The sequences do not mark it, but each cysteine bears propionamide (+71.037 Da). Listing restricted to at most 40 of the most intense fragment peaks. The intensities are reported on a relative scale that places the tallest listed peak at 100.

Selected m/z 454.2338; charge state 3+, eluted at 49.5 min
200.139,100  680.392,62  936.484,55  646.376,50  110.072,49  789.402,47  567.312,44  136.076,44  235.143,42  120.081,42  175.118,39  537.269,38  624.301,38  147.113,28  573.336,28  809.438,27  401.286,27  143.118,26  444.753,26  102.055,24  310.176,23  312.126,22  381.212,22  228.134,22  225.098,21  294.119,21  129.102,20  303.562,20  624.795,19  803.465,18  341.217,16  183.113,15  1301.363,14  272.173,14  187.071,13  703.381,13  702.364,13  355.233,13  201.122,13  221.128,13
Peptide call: LSSHFSEGDLLR
Confidence: secure
Other candidates: nothing close
PTMs: none | Precursor mass error: +0.9 ppm | Backbone bonds with an ion: 9 of 11 | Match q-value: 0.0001 | From protein: Organic cation transporter-like protein 2 (SLC22A18, A0AAA9TLE3) | Protein positions: 329-340 | Organism: Bos taurus | Stretches of unproven order: G8-D9
What each peak is:
m/z 102.055: immonium E
m/z 110.072: immonium H
m/z 120.081: immonium F
m/z 175.118: y(1)
m/z 183.113: b(2)-18
m/z 201.122: b(2)
m/z 294.119: internal SSH-18
m/z 312.126: internal SSH
m/z 401.286: y(3)
m/z 537.269: y(9)(2+)
m/z 573.336: y(5)
m/z 624.301: y(11)(2+)
m/z 702.364: y(6)
m/z 789.402: y(7)
m/z 936.484: y(8)

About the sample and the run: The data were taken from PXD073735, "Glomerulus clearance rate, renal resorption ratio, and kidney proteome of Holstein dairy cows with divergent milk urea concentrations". The origin of the sample is Bos taurus. The study asks why Holstein dairy cows with high milk urea concentrations have lower renal clearance of urea, uric acid and creatinine. It compares renal clearance and the kidney cortex and medulla proteome of 9 high-milk-urea cows with 9 low-milk-urea cows kept on the same diet. Sample details: strain: German Holstein; material: kidney cortex and medulla; medium: total mixed ration, 15% crude protein. Cleavage enzyme: trypsin. Data were collected on Q Exactive HF.